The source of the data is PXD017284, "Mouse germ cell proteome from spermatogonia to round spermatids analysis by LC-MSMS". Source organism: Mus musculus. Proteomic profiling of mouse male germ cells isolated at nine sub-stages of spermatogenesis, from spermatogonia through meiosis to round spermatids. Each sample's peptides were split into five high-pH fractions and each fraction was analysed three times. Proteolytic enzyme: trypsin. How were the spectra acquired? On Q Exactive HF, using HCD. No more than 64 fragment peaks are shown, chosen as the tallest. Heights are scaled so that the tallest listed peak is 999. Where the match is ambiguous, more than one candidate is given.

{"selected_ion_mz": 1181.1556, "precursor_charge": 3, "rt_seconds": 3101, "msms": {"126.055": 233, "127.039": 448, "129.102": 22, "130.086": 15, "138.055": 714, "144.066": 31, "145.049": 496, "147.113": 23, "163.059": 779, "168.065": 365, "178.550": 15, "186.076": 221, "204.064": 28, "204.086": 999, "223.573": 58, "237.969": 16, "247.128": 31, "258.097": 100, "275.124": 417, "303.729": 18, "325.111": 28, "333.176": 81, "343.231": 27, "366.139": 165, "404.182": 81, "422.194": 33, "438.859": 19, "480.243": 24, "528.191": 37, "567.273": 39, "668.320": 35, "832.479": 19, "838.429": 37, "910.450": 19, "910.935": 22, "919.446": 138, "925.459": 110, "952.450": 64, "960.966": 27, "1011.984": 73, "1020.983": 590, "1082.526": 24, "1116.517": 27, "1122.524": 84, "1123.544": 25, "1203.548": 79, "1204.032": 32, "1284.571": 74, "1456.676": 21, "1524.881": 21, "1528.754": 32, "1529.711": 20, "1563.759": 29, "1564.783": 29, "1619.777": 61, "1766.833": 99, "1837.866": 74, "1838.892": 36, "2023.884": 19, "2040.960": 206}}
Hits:
#1 HHFYTN[+1702.5813]ISGLTSFGEK as its M+1 isotope, probability 0.90
PTMs: an N-glycan of composition HexNAc2Hex8 on N6; Chemical formula: C148H226N24O75; Backbone bonds with an ion: 9 of 15; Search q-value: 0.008; Precursor neutral mass: 3540.445 Da (M+1 peak); Stretches of unproven order: Y4-I7, G9-L10, G14-E15
Annotation:
| m/z | ion |
|---|---|
| 129.102 | y1-H2O+ |
| 130.086 | y1-NH3+ |
| 138.055 | oxonium HexNAc fragment |
| 144.066 | oxonium HexNAc fragment |
| 147.113 | y1+ |
| 168.065 | oxonium HexNAc-2H2O |
| 186.076 | oxonium HexNAc-H2O |
| 204.086 | oxonium HexNAc |
| 247.128 | a2+ |
| 275.124 | b2+ |
| 333.176 | y3+ |
| 366.139 | oxonium HexHexNAc |
| 404.182 | b3-H2O+ |
| 422.194 | b3+ |
| 480.243 | y4+ |
| 528.191 | oxonium Hex2HexNAc |
| 567.273 | y5+ |
| 668.320 | y6+ |
| 838.429 | y8+ |
| 919.446 | Y0++ |
| 925.459 | y9+ |
| 1020.983 | Y1++ |
| 1122.524 | Y2++ |
| 1203.548 | Y3++ |
| 1284.571 | Y4++ |
| 1563.759 | y14+ |
| 1837.866 | Y0+ |
| 2040.960 | Y1+ |